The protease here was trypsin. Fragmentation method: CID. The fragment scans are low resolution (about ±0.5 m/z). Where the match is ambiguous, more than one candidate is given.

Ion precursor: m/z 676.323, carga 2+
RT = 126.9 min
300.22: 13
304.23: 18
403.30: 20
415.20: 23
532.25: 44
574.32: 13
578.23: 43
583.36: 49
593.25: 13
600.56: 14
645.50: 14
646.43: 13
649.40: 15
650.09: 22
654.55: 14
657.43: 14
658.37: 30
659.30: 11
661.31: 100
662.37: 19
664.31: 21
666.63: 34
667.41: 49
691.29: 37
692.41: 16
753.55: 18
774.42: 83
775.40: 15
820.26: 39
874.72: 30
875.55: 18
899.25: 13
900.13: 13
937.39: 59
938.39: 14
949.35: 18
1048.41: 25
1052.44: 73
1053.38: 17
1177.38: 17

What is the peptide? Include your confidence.
DALDYLEEVER - 99%

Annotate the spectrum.
y2 = 304.23, y3 = 403.30, y4 = 532.25, y5 = 661.31, y6 = 774.42, y7 = 937.39, y8 = 1052.44, y9^2 = 583.36, b3 = 300.22, b4 = 415.20, b5 = 578.23, b6 = 691.29, b7 = 820.26, b8 = 949.35, b9 = 1048.41, b10 = 1177.38, y9-H2O^2 = 574.32, p-H2O^2 = 667.41, y5 13C = 662.37, b6 13C = 692.41, y6 13C = 775.40, y7 13C = 938.39, y8 13C = 1053.38

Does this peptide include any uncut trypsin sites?
There are none.

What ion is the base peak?
Identity of m/z 661.31: y5 - the last 5 residues (EEVER), charge 1+.